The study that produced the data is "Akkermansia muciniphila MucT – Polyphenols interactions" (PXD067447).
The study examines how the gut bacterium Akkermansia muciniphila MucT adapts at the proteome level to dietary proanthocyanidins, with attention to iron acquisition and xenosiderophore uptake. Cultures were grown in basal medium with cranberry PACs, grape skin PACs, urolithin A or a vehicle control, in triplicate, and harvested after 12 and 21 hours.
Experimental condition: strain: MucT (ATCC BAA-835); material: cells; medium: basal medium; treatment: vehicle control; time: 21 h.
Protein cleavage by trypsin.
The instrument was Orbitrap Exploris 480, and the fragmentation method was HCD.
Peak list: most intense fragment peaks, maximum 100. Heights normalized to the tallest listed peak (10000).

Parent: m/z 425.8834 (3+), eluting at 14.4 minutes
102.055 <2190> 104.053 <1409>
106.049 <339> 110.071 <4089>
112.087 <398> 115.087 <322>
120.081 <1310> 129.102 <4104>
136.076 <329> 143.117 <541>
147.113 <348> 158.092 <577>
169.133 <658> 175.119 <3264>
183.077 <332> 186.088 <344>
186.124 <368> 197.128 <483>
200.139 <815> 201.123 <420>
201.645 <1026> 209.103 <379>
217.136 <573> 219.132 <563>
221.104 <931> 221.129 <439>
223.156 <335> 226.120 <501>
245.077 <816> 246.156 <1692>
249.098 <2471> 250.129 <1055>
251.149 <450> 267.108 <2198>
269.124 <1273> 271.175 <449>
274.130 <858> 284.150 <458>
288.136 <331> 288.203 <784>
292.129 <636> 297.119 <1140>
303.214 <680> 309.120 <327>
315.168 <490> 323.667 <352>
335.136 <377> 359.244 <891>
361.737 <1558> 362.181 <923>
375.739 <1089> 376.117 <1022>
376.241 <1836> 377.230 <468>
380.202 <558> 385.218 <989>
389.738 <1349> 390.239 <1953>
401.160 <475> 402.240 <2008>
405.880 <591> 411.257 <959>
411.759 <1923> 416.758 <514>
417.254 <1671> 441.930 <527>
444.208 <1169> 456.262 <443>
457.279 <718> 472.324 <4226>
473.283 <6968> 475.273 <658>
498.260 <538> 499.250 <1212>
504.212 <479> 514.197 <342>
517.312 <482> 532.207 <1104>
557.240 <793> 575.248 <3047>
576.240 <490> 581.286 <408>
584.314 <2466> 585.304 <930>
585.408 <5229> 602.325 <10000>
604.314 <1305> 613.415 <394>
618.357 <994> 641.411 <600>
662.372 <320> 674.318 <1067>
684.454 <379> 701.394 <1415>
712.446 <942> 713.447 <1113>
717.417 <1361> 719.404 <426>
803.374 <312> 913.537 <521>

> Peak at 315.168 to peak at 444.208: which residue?
The gap is 129.040, which matches glutamate (E), residue mass 129.043.

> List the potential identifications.
AKDEMVEANLR (99%)

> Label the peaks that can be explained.
102.06 (imm E), 104.05 (imm M), 112.09 (imm R-NH3), 158.09 (y_1-NH3), 175.12 (y_1), 200.14 (b_2), 271.18 (y_2-NH3), 288.20 (y_2), 315.17 (b_3), 376.12 (int(DEM)), 385.22 (y_3-NH3), 444.21 (b_4), 473.28 (y_4), 504.21 (int(KDEM)), 557.24 (b_5-H2O), 575.25 (b_5), 584.31 (y_5-H2O), 585.30 (y_5-NH3), 602.33 (y_5), 674.32 (b_6), 701.39 (y_6)

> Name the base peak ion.
m/z 602.325 represents y_5, namely the last 5 residues (EANLR), charge 1+.

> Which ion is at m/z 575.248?
m/z 575.248: b_5, the first 5 residues (AKDEM), charge 1+.